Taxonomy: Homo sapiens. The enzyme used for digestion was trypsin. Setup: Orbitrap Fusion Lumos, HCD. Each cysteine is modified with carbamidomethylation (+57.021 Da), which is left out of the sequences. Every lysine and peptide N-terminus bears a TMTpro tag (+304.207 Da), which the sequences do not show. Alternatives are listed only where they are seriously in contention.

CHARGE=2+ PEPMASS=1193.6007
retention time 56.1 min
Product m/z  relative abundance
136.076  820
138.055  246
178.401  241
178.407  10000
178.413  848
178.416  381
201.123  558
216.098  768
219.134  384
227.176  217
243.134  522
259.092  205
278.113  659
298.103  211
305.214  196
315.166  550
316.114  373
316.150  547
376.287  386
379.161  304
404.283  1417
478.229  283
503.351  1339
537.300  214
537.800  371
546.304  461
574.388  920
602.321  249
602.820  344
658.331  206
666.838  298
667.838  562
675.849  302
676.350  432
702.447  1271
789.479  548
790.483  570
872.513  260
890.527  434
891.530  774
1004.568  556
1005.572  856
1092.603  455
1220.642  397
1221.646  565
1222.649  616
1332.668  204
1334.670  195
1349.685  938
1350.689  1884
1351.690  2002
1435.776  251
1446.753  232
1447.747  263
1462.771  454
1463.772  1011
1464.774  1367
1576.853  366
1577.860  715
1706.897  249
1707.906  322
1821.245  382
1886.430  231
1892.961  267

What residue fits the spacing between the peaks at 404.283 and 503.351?
Peak-to-peak difference 99.068; matches valine (V), residue mass 99.068.

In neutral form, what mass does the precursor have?
2385.187 Da = 2 × (m/z − 1.00728).

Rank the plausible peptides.
VVAQSTNSEEIIEGEYNTV (0.99)

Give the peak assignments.
b1 404.283
b2 503.351
b4 702.447
b10 1349.685
b3 574.388
imm(Y) 136.076
b9 2nd isotope 1222.649
b9 isotope 1221.646
y2-H2O 201.123
b7 1004.568
y3-H2O 315.166
b5 789.479
y3-NH3 316.150
b11 1462.771
b6 890.527
b9 1220.642
a1 376.287
y2 219.134
internal EGE 316.114
internal YNT 379.161
y4-H2O 478.229
b6-H2O 872.513
internal EGE-H2O 298.103
b10-NH3 1332.668
cleaved tag 305.214